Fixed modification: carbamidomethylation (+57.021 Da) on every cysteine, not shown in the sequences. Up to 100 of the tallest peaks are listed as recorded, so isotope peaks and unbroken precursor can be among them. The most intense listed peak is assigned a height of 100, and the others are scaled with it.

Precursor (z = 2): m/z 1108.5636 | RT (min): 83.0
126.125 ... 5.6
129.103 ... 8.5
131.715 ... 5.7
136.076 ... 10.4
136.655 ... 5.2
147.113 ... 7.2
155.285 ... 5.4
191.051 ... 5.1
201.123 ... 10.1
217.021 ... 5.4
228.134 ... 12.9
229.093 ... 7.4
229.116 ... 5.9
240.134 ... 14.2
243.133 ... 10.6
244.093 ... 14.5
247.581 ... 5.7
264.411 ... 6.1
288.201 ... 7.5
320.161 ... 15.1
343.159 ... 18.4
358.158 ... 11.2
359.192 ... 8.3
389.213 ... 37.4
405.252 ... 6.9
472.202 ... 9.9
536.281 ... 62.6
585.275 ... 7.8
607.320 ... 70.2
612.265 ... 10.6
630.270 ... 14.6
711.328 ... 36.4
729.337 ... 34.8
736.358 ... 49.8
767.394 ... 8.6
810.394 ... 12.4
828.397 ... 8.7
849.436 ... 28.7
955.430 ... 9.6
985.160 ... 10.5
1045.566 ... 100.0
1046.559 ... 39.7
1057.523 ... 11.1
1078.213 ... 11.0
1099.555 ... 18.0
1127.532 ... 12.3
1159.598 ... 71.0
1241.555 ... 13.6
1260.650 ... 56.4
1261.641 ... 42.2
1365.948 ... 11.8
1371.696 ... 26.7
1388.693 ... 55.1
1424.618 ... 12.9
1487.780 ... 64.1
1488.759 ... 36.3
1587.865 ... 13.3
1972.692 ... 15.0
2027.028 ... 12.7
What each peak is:
147.113	y1
389.213	y4
536.281	y5
607.320	y6
736.358	y7
849.436	y8
1045.566	y10
1159.598	y11
1260.650	y12
1388.693	y13
1487.780	y14
630.270	b6
729.337	b7
828.397	b8
1057.523	b10
129.103	y1-H2O
201.123	y2-NH3
1371.696	y13-NH3
240.134	b3-H2O
612.265	b6-H2O
711.328	b7-H2O
810.394	b8-H2O
1099.555	precursor-H2O^2+
228.134	int(QV)
243.133	int(LE)
244.093	int(DQ)
343.159	int(DQV)
358.158	int(LED)
472.202	int(EDQV)
Best candidate: GSLEDQVVQTNPVLEAFGNAK
Confidence in the match: secure
Modifications: none
Formula: C96H154N26O34
Share of listed intensity explained: 71%
Precursor neutral mass: 2215.113 Da

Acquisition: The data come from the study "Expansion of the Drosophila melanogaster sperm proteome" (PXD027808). This sample is of Drosophila melanogaster origin. Sample conditions: strain: w1118; material: sperm from seminal vesicles; time: 7 days old; medium: cornmeal medium. The enzyme used for digestion was trypsin. The data come from Q Exactive.